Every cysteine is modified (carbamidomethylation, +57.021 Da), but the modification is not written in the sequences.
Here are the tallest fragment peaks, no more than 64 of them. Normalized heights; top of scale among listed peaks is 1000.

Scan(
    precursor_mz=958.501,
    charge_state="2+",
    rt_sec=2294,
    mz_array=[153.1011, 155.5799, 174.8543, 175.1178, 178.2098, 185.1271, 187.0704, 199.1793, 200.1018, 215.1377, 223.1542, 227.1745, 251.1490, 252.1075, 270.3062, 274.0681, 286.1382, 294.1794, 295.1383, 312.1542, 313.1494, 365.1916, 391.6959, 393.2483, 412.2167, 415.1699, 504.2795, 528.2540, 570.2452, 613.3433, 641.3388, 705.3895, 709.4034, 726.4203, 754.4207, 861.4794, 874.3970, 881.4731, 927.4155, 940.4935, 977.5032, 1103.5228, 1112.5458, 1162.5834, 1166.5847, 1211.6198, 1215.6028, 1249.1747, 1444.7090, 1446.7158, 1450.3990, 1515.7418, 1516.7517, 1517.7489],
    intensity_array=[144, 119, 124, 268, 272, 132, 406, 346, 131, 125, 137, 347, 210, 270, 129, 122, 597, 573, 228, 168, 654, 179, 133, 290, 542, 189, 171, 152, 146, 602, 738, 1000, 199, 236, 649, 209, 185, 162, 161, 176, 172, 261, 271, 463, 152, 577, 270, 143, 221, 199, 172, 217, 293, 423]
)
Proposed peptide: ILYNHLWDGVPSQVFK
P(correct): 0.99
Modified residues: none
Calculated mass: 1914.9992 Da
Bond coverage: 10 of 15
Protein: Aconitate hydratase A (Fjoh_1952, A5FII8)
Location: 47-62
Order not shown by the fragments: Y3-N4, P11-Q13, F15-K16
Marked peaks:
705.39  y6
641.34  b5
313.15  int. PSQ
754.42  b6
613.34  a5
1211.62  b10
294.18  y2
412.22  int. VPSQ
1162.58  y10
227.17  b2
199.18  a2
393.25  y3
1112.55  b9
295.14  int. PSQ-H2O
861.48  y8
415.17  int. YNH
365.19  int. NHL
940.49  b7
504.28  b4
528.25  int. LYNH

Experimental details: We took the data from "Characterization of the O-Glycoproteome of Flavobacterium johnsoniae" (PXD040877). This one is from Flavobacterium johnsoniae UW101. Sample details: strain: UW101; material: soluble fraction; extract: SDS-PAGE gel bands, trypsin digest. Cleaved with trypsin. The data come from Orbitrap Fusion Lumos.